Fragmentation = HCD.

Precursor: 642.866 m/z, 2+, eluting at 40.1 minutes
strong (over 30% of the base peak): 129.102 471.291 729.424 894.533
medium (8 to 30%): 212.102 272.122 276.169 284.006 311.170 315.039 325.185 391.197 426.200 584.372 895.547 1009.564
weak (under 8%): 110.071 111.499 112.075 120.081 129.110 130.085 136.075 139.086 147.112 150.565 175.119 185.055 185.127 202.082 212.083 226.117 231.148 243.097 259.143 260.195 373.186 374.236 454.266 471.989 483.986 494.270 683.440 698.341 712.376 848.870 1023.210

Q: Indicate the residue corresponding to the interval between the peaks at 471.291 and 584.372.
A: Spacing 113.081 -> leucine or isoleucine (L/I), residue mass 113.084.

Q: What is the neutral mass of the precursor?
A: Taking the proton mass 1.00728 off the m/z and then multiplying by 2 gives 1283.717 Da.

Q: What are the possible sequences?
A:
* FKDPNVIPNLK, 99%

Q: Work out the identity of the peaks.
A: {"y1": 147.112, "y2": 260.195, "y3": 374.236, "y4": 471.291, "y5": 584.372, "y6": 683.440, "y8": 894.533, "y9": 1009.564, "b2": 276.169, "b3": 391.197, "y1-H2O": 129.102, "y1-NH3": 130.085, "y4-NH3": 454.266, "b2-NH3": 259.143, "b3-H2O": 373.186, "internal PN": 212.102, "internal PNV": 311.170, "internal IPN": 325.185, "immonium F": 120.081}

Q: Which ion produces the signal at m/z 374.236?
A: m/z 374.236 is y3: the last 3 residues (NLK), charge 1+.

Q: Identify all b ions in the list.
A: b2 and b3.

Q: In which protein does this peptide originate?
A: Cilia- and flagella-associated protein 300 (CFAP300, Q9BRQ4), residues 67 to 77.